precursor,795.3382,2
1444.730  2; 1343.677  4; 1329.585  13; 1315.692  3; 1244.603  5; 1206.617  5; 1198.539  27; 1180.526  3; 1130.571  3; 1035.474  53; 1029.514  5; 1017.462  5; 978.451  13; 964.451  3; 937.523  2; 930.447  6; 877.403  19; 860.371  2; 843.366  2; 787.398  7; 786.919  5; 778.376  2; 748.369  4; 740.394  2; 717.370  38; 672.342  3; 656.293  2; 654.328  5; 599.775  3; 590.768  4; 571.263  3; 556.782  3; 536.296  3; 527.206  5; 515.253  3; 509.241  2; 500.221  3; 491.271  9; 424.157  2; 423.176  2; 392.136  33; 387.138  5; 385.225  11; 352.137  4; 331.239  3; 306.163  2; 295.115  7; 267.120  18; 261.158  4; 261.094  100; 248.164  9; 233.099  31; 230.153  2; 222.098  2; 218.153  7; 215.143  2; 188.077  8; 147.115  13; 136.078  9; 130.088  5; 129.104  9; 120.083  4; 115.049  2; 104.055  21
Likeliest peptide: MEMYGTC[+57.0215]PEC[+57.0215]LAK [tentative]; or MEMYGTC[+57.0215]PEC[+57.0215]IAK [tentative]
I/L variants: identical fragment masses.
Observed mass: 1588.662 Da
Marked peaks (best match):
M immonium: 104.055
y1-H2O: 129.104
y1-NH3: 130.088
Y immonium: 136.078
y1: 147.115
y2: 218.153
a2: 233.099
b2: 261.094
MY-CO internal: 267.120
MY internal: 295.115
y3: 331.239
MYG internal: 352.137
C[+57.0215]PE internal: 387.138
b3: 392.136
EMY internal: 424.157
y4: 491.271
PEC[+57.0215]L internal: 500.221
PEC[+57.0215]LA internal: 571.263
y10-H2O 2+: 590.768
y10 2+: 599.775
y11-H2O 2+: 656.293
y6: 717.370
y7-NH3: 860.371
y7: 877.403
y8: 978.451
y9-H2O: 1017.462
y9: 1035.474
y10-H2O: 1180.526
y10: 1198.539
y11: 1329.585
Apparently also in the isolation window: RLDGPDFEVTNVTK, charge 2, m/z 795.92; its peaks: y2 248.164, b3 385.225, b6 654.328, b8 930.447, b9 1029.514, y11 1206.617, b11 1244.603, b12 1343.677, b13 1444.730

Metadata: The sample: material: bacterial cells; medium: meat simulation medium; time: exponential growth phase. Cleavage enzyme: trypsin. Fragment spectra were generated by HCD and measured on Q Exactive HF-X.